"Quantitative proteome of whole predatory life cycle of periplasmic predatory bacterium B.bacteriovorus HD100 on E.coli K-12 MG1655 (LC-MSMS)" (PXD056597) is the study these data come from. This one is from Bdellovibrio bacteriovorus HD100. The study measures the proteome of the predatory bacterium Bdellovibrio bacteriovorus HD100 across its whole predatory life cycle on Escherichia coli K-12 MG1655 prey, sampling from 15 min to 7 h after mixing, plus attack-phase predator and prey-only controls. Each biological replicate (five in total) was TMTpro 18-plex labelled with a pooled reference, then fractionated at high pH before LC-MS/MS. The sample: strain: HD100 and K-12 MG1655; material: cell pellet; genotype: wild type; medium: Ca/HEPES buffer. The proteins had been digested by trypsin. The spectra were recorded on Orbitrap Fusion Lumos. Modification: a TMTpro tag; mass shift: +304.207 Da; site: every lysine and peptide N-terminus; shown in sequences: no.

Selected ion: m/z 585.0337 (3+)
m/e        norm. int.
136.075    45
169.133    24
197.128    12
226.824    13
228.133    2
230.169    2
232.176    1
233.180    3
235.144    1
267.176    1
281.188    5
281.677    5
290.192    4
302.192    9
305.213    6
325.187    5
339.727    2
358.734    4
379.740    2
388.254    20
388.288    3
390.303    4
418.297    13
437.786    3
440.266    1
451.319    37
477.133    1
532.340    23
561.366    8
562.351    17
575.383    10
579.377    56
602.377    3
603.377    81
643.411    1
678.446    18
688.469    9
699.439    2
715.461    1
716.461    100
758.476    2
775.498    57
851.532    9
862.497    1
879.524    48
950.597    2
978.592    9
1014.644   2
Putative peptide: INALYVPVQK
Confidence in the match: 0.99
Mods: only the fixed ones | Molecular formula: C70[13C]14H139N15[15N]4O20 | Monoisotopic mass: 1752.0795 Da | Share of listed intensity explained: 92% | Cleavages seen: 9 of 9 | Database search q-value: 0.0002 | Protein's organism: Bdellovibrio bacteriovorus
Labelled peaks: 451.319 is y1, 579.377 is y2, 290.192 is y2(2+), 678.446 is y3, 339.727 is y3(2+), 775.498 is y4, 388.254 is y4(2+), 437.786 is y5(2+), 418.297 is b1, 532.340 is b2, 603.377 is b3, 716.461 is b4, 879.524 is b5, 978.592 is b6, 561.366 is y2-H2O, 562.351 is y2-NH3, 281.677 is y2-NH3(2+), 758.476 is y4-NH3, 379.740 is y4-NH3(2+), 699.439 is b4-NH3, 862.497 is b5-NH3, 390.303 is a1, 575.383 is a3, 688.469 is a4, 851.532 is a5, 950.597 is a6, 169.133 is internal VP-CO, 197.128 is internal VP, 228.133 is internal VQ, 325.187 is internal PVQ, 136.075 is immonium Y, 305.213 is whole tag